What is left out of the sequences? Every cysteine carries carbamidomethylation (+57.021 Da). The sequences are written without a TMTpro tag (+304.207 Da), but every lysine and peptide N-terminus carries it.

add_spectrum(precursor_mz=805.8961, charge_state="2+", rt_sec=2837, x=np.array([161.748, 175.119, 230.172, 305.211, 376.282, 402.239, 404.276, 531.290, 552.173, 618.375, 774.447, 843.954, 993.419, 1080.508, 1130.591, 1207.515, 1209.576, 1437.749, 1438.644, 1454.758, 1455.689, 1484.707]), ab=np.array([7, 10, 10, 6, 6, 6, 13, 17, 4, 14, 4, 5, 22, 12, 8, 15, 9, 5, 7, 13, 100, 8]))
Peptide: VVDSMEDEVQR (confident)
Chemical formula: C60[13C]7H112N16[15N]2O25S; Monoisotopic mass: 1609.7942 Da; Error: -10.3 ppm; Bonds covered: 5 of 10; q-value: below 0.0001; Neutral mass: 1609.778 Da
Peaks accounted for: 175.119 [y1] | 305.211 [whole tag] | 376.282 [a1] | 402.239 [y3] | 404.276 [b1] | 531.290 [y4] | 618.375 [b3] | 993.419 [y8] | 1080.508 [b7] | 1207.515 [y10] | 1209.576 [b8]

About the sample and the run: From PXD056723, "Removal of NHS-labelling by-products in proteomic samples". Species in the dataset: Homo sapiens and Bos taurus. The study develops a post-labelling treatment to reverse over-labelling of serine, threonine and tyrosine residues by NHS-ester isobaric (TMT) reagents, aiming to improve identification and quantitation. A BSA/casein digest was treated with methanol, ammonium hydroxide, hydroxylamine or methylamine, and TMTpro-labelled Expi293 human cell peptides were quenched with Tris, hydroxylamine or methylamine, then pooled and phospho-enriched to test compatibility with phosphopeptides. Sample conditions: strain: Expi293; material: cell line tryptic peptides; treatment: Tris quench. The digesting enzyme was trypsin. Spectra were acquired by HCD fragmentation; the instrument was Orbitrap Ascend.